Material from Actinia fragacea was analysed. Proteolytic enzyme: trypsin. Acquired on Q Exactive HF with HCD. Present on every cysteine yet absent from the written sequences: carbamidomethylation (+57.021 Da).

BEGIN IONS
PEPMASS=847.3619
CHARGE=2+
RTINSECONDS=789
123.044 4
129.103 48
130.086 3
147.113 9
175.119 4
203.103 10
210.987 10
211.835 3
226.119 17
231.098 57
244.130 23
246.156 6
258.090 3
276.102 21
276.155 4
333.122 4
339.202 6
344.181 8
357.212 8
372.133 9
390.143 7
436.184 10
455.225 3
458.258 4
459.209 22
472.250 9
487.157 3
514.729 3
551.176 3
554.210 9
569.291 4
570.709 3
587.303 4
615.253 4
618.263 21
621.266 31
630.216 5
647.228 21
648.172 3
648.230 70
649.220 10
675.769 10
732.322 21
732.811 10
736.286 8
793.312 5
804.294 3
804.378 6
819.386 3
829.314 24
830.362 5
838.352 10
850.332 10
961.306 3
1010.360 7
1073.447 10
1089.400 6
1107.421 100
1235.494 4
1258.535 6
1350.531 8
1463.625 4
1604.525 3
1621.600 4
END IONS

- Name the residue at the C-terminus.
  The residue is lysine (K).

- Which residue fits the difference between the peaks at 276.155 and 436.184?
  The gap equals 160.029 and corresponds to cysteine (C) with carbamidomethylation, which has a residue mass of 160.031.

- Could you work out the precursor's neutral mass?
  The calculation (m/z − 1.00728) × 2 returns 1692.709 Da.

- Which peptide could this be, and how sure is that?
  TELDKPCGGN(+0.98)GQCEK (confidence 99%)

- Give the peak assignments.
  y1-H2O: 129.103
y1-NH3: 130.086
y1: 147.113
a2: 203.103
b2: 231.098
int. DK: 244.130
int. PC: 258.090
y2: 276.155
b3: 344.181
int. LDK: 357.212
int. PCGG: 372.133
y3: 436.184
b4: 459.209
int. PCGGN(+0.98): 487.157
y10^2: 554.210
b5-H2O: 569.291
b5: 587.303
y11^2: 618.263
y5: 621.266
y12^2: 675.769
y13^2: 732.322
y6: 736.286
y7: 793.312
precursor-H2O^2: 838.352
y8: 850.332
y9: 1010.360
b10: 1073.447
y10-H2O: 1089.400
y10: 1107.421
y11: 1235.494
b12: 1258.535
y12: 1350.531
y13: 1463.625

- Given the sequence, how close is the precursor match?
  m/z (calc) = 847.3614; error = +0.5 ppm.

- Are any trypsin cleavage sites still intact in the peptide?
  No missed cleavages.

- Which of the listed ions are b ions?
  b2, b3, b4, b5, b10 and b12.